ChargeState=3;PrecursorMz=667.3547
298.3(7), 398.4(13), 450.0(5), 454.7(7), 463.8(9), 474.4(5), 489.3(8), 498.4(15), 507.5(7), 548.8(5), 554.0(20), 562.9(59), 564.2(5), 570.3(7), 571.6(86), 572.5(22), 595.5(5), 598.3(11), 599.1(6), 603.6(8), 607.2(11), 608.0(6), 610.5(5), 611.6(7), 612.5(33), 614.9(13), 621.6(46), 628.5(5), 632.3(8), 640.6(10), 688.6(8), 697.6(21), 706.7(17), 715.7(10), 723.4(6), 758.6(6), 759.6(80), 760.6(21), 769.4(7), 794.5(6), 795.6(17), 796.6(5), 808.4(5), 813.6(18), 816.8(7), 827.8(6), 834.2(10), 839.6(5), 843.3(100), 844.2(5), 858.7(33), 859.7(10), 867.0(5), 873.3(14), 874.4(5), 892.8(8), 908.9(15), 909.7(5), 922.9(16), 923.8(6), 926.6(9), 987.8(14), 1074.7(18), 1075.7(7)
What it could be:
1) ESVPR(+10)PHLSEVTSPFAAR(+10)	0.99
PTMs: a heavy SILAC label on R5 and a heavy SILAC label on R18 | Error: +1.6 ppm | Protein match: MORC family CW-type zinc finger protein 3 (Morc3, F7BJB9) | Location: 509-526 | Order not shown by the fragments: E1-S2, P4-H7, T12-S13, F15-A16
Ion assignments:
y4	474.4
y5	571.6
y7	759.6
y8	858.7
y9	987.8
y10	1074.7
y15++	843.3
y16++	892.8
b7	813.6
b8	926.6
b9++	507.5
b11++	621.6
b13++	715.7
b16++	873.3
b17++	908.9
y6-H2O	640.6
y15-H2O++	834.2
b3-H2O	298.3
b7-H2O	795.6
b9-H2O++	498.4
b11-H2O++	612.5
b13-H2O++	706.7
y5 M+1	572.5
y7 M+1	760.6
y8 M+1	859.7
y10 M+1	1075.7

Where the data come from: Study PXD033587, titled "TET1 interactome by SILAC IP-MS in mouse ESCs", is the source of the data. Material from Mus musculus was analysed. The sample: material: embryonic stem cells; silac mix: empty vector IP (light) vs Tet1 FLAG IP (heavy). The peptides come from proteins digested with trypsin. Spectra were recorded on LTQ Orbitrap Velos using CID fragmentation. The fragment scans are low resolution (about ±0.5 m/z).